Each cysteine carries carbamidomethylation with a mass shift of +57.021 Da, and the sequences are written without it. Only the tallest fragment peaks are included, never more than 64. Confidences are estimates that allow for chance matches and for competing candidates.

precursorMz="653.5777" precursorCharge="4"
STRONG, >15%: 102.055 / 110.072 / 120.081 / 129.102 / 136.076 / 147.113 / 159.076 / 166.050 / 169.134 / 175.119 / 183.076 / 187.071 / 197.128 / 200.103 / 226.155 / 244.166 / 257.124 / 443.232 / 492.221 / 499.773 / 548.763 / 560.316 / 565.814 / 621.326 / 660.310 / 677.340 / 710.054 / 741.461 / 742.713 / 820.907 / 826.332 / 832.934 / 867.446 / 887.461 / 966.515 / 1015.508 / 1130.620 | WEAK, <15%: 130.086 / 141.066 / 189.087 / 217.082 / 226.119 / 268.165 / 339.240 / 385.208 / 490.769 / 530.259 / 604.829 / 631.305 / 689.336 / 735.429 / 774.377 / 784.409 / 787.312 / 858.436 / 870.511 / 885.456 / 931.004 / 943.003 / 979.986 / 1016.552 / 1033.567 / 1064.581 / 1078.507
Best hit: AQGEPVAGHES[Phospho]PKIPYEKQQLPK (high, 99%)
Modified residues: phosphorylation on S11 | Calculated mass: 2610.2843 Da | Error: -1.0 ppm | Matched intensity: 62% | Backbone bonds with an ion: 11 of 22 | Source protein: Protein transport protein Sec31A (SEC31A, O94979) | Position in protein: 789-811 | Protein's organism: Homo sapiens
Peaks accounted for:
102.055: immonium E
110.072: immonium H
129.102: y1-H2O
130.086: y1-NH3
136.076: immonium Y
147.113: y1
159.076: int GE-CO
169.134: int PV-CO
183.076: b2-NH3
187.071: int GE
197.128: int PV
200.103: b2
226.155: y2-H2O
244.166: y2
257.124: b3
268.165: int PVA
339.240: y3-H2O
565.814: y9++
677.340: y17+++
741.461: y6
742.713: y19+++
774.377: int PYEKQQ
870.511: y7
931.004: y16-H3PO4++
966.515: y17-H3PO4++
979.986: y16++
1015.508: y17++
1033.567: y8
1064.581: y19-H3PO4++
1130.620: y9

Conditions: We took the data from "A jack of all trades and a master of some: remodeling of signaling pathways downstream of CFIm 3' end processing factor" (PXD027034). This sample is of Homo sapiens origin. Sample details: material: cultured cells (cell line). The peptides were measured on Q Exactive HF.